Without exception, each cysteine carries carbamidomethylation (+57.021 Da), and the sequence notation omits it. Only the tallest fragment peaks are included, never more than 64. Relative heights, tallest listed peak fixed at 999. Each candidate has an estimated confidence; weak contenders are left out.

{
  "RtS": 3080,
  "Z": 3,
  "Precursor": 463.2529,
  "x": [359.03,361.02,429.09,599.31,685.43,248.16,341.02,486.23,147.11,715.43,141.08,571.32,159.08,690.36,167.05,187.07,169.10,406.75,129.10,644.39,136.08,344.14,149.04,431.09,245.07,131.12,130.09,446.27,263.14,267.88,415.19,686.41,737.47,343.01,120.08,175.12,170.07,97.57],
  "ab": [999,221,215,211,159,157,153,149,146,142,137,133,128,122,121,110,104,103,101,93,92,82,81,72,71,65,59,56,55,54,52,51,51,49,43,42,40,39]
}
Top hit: EREALVDEVVTK (prob. 99%)
Modifications: none | Elemental formula: C59H102N16O22 | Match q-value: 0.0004 | Organism: Streptococcus pneumoniae | Precursor neutral mass: 1386.737 Da
Ion assignments: 147.11 y1; 248.16 y2; 690.36 y6; 415.19 b3; 486.23 b4; 599.31 b5; 129.10 y1-18; 130.09 y1-17

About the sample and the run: Derived from Streptococcus pneumoniae TIGR4. Experimental condition: strain: TIGR4; material: purified 70S ribosome; extract: in-gel trypsin digest, three gel slices. Cleaved with trypsin. The mass spectrometer was Q Exactive HF.